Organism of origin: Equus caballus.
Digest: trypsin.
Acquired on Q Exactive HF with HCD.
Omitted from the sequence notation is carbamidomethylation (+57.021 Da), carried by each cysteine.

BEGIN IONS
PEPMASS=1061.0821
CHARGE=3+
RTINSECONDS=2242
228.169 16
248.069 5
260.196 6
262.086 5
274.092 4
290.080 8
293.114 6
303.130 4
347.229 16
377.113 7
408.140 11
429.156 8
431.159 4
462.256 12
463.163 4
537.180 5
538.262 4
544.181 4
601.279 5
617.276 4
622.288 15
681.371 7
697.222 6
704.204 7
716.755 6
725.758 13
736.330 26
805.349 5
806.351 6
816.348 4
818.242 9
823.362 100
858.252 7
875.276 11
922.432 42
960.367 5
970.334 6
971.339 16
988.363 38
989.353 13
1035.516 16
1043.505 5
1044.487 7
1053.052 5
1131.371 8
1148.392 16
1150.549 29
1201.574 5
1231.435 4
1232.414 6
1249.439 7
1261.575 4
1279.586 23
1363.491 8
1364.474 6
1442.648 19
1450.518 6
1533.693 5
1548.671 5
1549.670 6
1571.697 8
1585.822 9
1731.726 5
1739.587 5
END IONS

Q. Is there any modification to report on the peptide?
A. Modifications to report: none.

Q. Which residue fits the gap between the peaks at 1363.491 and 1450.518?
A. A residue mass of 87.032, that of serine (S), matches the observed gap of 87.027.

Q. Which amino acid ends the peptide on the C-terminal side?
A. Lysine, K.

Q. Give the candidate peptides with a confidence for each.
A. CPGNCDNGLCTNSCEYEDLVSNCDSLK
Confidence: very strong, 98%

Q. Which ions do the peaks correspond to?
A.
ion	m/z
int SC	248.07
y2	260.20
int CT	262.09
int CE	290.08
int EY	293.11
y5-17^2	303.13
y3	347.23
int SCE	377.11
int YED	408.14
b4	429.16
y4	462.26
int CTNS	463.16
int EYED	537.18
int PGNCD	544.18
y5	622.29
y6	736.33
y7-18	805.35
y7	823.36
b8-17	858.25
b8	875.28
y8	922.43
a9	960.37
b9-17	971.34
b9	988.36
y9	1035.52
b10-17	1131.37
b10	1148.39
y10	1150.55
b11-18	1231.44
b11-17	1232.41
b11	1249.44
y11-18	1261.58
y11	1279.59
b12	1363.49
y12	1442.65
b13	1450.52
y13	1571.70
y14	1731.73
b15	1739.59

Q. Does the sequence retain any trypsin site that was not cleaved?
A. None present.

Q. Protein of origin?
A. Cysteine-rich secretory protein 3 (CRISP3, O19010), residues 194 to 220.